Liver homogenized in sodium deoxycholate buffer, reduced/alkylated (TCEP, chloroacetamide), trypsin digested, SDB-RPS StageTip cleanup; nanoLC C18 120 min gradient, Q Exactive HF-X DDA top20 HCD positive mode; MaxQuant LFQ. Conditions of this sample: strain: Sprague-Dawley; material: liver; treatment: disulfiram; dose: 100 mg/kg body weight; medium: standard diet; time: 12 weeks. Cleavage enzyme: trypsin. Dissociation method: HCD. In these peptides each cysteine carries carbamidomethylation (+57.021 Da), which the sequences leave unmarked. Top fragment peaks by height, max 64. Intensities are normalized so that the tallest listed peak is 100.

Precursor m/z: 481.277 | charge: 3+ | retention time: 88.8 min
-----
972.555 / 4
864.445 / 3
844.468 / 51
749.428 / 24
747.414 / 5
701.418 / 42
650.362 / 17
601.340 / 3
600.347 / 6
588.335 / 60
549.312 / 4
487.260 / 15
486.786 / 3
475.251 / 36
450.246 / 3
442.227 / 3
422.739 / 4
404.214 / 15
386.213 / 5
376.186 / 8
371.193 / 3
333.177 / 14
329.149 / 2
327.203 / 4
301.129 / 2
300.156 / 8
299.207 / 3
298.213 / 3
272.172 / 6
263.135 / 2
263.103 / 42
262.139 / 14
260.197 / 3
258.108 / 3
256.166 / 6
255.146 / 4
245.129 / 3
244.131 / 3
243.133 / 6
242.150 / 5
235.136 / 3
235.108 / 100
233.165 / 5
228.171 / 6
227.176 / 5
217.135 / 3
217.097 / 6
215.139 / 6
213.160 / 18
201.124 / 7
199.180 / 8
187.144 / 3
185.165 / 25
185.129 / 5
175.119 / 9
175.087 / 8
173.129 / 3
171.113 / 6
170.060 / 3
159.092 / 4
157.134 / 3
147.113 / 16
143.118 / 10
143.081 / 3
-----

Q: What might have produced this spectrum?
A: AGLEVKPFITNPR
Assignment confidence: high
Next best: none

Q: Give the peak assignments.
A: 175.119 -> y1; 272.172 -> y2; 386.213 -> y3; 487.260 -> y4; 600.347 -> y5; 747.414 -> y6; 844.468 -> y7; 422.739 -> y7^2+; 972.555 -> y8; 486.786 -> y8^2+; 242.150 -> b3; 371.193 -> b4; 255.146 -> y2-NH3

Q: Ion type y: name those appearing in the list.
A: y1, y2, y3, y4, y5, y6, y7 and y8.

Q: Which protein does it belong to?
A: Aspartoacylase (Aspa, Q9R1T5), residues 43 to 55.

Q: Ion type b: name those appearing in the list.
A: b3 and b4.

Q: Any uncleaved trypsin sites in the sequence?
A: Zero missed sites.